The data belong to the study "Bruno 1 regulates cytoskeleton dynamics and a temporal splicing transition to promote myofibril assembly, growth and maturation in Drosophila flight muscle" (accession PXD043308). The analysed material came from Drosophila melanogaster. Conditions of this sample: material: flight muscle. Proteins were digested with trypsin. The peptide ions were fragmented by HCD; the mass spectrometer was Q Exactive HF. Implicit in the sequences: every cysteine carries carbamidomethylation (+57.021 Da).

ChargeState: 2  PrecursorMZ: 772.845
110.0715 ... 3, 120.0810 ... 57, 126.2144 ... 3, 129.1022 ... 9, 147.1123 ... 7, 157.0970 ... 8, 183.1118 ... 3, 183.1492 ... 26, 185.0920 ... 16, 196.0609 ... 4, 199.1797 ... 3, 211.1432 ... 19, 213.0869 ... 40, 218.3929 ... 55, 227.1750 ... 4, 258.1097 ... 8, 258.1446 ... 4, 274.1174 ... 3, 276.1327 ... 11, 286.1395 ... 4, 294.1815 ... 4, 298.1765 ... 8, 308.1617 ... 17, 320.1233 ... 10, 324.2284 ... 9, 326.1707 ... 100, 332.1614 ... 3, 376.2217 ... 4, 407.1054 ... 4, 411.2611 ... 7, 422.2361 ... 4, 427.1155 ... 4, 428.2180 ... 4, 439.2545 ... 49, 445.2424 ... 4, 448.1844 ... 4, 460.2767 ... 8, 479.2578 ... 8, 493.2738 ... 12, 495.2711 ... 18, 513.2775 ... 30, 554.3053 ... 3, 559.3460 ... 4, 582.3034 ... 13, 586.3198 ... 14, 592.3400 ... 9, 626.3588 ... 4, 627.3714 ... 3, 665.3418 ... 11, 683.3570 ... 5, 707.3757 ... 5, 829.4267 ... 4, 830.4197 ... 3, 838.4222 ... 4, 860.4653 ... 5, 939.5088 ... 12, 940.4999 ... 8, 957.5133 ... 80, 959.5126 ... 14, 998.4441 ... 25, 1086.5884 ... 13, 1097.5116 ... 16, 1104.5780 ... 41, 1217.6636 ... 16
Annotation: 147.1123 (y1 +K), 294.1815 (y2 +F), 422.2361 (y3 +Q), 493.2738 (y4 +A), 592.3400 (y5 +V), 707.3757 (y6 +D), 838.4222 (y7 +M), 998.4441 (y8 +C), 1097.5116 (y9 +V), 320.1233 (b3 +DGF), 448.1844 (b4 +Q), 129.1022 (y1-H2O), 120.0810 (imm F)
Rank 1: DGFQVCMDVAQFK
Assignment confidence: secure
Calculated monoisotopic mass: 1543.6799 Da
Matched intensity: 18%
Cleavages seen: 10 of 12
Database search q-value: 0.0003
From protein: Heat shock protein 26 (Hsp26, P02517)
Residues: 87-99
Measured neutral mass: 1543.675 Da